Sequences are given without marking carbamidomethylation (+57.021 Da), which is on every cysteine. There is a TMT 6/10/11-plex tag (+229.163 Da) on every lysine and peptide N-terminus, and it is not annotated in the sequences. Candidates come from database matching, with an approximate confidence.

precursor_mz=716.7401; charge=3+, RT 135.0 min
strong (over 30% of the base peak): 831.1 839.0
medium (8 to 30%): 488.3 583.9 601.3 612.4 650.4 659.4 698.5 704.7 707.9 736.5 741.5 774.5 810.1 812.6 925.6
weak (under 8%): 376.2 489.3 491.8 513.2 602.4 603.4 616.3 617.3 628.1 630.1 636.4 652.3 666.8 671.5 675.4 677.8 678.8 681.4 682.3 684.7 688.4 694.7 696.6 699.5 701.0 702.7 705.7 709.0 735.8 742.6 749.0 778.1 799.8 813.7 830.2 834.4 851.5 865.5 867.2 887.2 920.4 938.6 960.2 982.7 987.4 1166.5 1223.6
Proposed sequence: LAVVEALGPMSHLLPSER
Confidence in the match: 0.99
Formula: C93[13C]4H163N24[15N]O27S; Calculated mass: 2147.1976 Da; Error: +0.4 ppm; Share of listed intensity explained: 36%; Cleavages seen: 8 of 17; From protein: Maestro heat-like repeat-containing protein family member 1 (MROH1, Q8NDA8); Measured neutral mass: 2147.198 Da; Order taken from the database: L1-E5, P9-M10, H12-L13, P15-R18
Annotation:
- 831.1: b(14)²⁺
- 488.3: y(4)
- 774.5: b(13)²⁺
- 812.6: b(6)
- 704.7: y(13)²⁺
- 601.3: y(5)
- 612.4: b(4) or y(11)²⁺
- 583.9: y(10)²⁺
- 741.5: b(5)
- 925.6: b(7)
- 982.7: b(8)
- 851.5: y(7)
- 834.4: y(7)-NH3
- 813.7: b(6)+i
- 1223.6: y(11)
- 602.4: y(5)+i
- 742.6: b(5)+i
- 938.6: y(8)
- 489.3: y(4)+i

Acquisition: The material is from Homo sapiens. Sample details: fraction: 5. Digestion enzyme: trypsin. Fragmentation by CID; spectra measured on Orbitrap Fusion Lumos. Fragment m/z values are accurate only to about 0.5.